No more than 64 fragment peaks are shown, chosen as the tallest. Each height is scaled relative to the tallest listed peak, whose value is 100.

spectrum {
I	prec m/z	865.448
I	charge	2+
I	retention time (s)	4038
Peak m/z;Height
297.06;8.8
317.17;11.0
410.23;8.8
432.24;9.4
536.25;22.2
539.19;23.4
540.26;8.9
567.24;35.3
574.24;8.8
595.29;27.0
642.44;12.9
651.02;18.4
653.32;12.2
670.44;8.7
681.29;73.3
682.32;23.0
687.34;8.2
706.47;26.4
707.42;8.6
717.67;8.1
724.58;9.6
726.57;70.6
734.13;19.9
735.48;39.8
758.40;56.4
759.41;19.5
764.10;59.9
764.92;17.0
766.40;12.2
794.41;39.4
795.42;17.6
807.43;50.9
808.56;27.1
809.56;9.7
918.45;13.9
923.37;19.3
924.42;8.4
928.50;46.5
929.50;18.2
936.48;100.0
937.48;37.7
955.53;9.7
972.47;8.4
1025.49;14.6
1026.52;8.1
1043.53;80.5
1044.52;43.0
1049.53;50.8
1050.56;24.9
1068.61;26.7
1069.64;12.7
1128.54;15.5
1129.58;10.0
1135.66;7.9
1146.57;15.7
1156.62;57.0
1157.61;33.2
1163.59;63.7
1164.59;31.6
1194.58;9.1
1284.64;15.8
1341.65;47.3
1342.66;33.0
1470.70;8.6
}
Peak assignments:
ion	m/z
y(3)	317.17
y(4)	432.24
b(5)	574.24
y(5)	595.29
b(6)-17	670.44
b(6)	687.34
y(13)^2+	735.48
y(6)	758.40
y(6) iso1	759.41
y(8)	928.50
y(8) iso1	929.50
b(9)-17	955.53
b(9)	972.47
y(9)-18	1025.49
y(9)	1043.53
y(9) iso1	1044.52
b(10)	1135.66
y(10)	1156.62
y(10) iso1	1157.61
y(11)	1284.64
y(12)	1341.65
y(12) iso1	1342.66
b(13)	1470.70
Peptide: LFQGQLS(fo)GLYYDGLK (prob. 90%)
Modifications: formylation on S7
Molecular formula: C81H120N18O24
Calculated mass: 1728.8723 Da
Bond coverage: 11 of 14
Observed mass: 1728.881 Da

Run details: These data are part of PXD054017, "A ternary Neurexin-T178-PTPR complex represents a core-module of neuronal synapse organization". The study covers Mus musculus and Rattus norvegicus. Sample details: material: brain membrane fraction; treatment: affinity purification with anti-NRX1-3; method: Orbitrap Elite, CID top10. Peptides were produced with trypsin as the protease. Tandem mass spectra were obtained by CID. Fragments were measured at unit resolution, so match them within 0.5 m/z.